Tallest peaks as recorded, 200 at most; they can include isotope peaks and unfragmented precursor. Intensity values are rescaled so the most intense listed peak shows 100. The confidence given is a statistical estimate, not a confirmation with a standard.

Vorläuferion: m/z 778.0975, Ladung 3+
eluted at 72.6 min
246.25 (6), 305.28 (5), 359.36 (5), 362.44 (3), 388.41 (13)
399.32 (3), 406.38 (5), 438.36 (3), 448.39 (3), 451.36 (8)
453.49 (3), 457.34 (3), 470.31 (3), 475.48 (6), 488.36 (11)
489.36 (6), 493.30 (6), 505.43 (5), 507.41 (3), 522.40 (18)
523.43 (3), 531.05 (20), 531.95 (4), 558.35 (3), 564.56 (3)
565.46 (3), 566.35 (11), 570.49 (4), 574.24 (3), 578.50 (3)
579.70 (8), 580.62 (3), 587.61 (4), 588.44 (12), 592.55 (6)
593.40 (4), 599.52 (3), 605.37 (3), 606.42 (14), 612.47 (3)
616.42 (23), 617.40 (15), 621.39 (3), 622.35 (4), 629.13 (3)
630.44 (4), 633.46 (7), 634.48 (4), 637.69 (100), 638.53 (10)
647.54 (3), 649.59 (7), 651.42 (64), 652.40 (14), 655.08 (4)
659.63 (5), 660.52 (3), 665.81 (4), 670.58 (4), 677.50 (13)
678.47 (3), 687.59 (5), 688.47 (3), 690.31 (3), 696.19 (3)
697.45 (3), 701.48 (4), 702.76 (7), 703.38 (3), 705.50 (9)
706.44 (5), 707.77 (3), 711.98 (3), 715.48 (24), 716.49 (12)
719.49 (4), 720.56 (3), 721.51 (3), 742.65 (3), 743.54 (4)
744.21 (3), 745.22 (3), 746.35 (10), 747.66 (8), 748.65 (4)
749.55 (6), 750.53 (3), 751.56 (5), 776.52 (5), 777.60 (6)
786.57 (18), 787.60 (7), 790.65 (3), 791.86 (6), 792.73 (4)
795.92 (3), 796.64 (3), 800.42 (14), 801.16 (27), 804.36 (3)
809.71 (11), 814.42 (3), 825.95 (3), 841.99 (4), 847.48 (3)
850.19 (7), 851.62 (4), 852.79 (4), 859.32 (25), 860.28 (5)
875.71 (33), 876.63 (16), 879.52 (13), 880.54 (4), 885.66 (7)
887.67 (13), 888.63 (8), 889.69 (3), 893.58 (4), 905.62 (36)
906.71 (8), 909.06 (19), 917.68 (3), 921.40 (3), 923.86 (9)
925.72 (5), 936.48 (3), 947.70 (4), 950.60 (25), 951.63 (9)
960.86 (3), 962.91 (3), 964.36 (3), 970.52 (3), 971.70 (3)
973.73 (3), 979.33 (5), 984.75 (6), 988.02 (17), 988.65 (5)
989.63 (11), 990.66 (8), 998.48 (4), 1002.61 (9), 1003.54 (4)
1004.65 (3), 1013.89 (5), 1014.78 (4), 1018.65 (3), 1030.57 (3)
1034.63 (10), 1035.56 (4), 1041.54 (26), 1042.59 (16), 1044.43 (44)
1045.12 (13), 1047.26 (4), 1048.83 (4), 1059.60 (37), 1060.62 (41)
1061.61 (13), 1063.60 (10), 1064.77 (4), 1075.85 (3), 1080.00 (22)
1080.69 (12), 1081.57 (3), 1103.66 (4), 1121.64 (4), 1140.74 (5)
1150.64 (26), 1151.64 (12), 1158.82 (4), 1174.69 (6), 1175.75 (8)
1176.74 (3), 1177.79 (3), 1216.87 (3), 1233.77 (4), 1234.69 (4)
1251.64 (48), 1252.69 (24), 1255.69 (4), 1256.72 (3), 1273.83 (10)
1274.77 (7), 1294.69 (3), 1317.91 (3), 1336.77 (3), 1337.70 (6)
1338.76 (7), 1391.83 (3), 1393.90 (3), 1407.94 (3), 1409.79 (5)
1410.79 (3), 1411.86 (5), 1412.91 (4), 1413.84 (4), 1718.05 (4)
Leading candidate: [iTRAQ8plex]-SLSLAVNANVGDTAVQELAR 0.99
PTMs: an iTRAQ 8-plex tag on the N-terminus
Molecular formula: C92[13C]7H170N29[15N]O34
Error: +0.2 ppm
Intensity explained: 38%
Cleavages seen: 16 of 19
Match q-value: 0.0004
Protein: F-box/LRR-repeat protein 15 (Fbxl15, D4ABB4)
Position in protein: 197-216
Residues whose order the peaks leave open: S1-L2, S3-L4, A5-V6
Fragment ions:
y2: 246.25
y3: 359.36
y4: 488.36
y5: 616.42
y6: 715.48
y7: 786.57
y8: 887.67
y9: 1002.61
y10: 1059.60
y11(2+): 579.70
b2: 505.43
b4: 705.50
b6: 875.71
b7: 989.63
b8: 1060.62
b9: 1174.69
b10: 1273.83
b10(2+): 637.69
b14(2+): 809.71
b15(2+): 859.32
b17(2+): 988.02
b18(2+): 1044.43
b19(2+): 1080.00
y4-H2O: 470.31
y6-H2O: 697.45
y18-H2O(2+): 905.62
b14-H2O(2+): 800.42
a4: 677.50
b4+i: 706.44
y6+i: 716.49
y7+i: 787.60
b6+i: 876.63
y8+i: 888.63
b7+i: 990.66
y9+i: 1003.54
b8+i: 1061.61
b10+i: 1274.77

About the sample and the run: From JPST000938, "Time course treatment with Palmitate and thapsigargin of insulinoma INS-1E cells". This one is from Rattus rattus. Experimental condition: material: INS-1E insulinoma cells; strain: INS-1E. Cleavage enzyme: trypsin. Tandem mass spectra were obtained on LTQ Orbitrap Velos by means of CID fragmentation. The fragment scans are low resolution (about ±0.5 m/z).